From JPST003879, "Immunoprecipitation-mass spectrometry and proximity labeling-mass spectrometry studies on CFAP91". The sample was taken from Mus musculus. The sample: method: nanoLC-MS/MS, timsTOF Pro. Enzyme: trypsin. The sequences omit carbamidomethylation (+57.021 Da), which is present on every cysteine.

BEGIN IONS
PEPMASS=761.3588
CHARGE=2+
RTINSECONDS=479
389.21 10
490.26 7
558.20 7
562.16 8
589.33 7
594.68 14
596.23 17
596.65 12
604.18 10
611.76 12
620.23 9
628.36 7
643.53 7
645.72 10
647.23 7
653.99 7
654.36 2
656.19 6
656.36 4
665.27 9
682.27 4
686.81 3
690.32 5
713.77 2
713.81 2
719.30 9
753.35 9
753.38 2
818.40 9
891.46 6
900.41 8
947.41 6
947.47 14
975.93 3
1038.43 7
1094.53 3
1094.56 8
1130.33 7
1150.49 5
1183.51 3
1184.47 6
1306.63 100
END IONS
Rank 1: SQPDFGSDVVTGNAK [99%]
Mods: none; Formula: C64H100N18O25; Monoisotopic mass: 1520.7107 Da; Intensity explained: 39%; Protein: Cilia- and flagella-associated protein 61 (Cfap61, Q8CEL2); Residues: 1083-1097; Protein's organism: Mus musculus; Observed mass: 1520.703 Da
Identified fragments:
  389.21 y4
  490.26 y5
  589.33 y6
  719.30 b7
  947.47 y10
  1094.56 y11
  1306.63 y13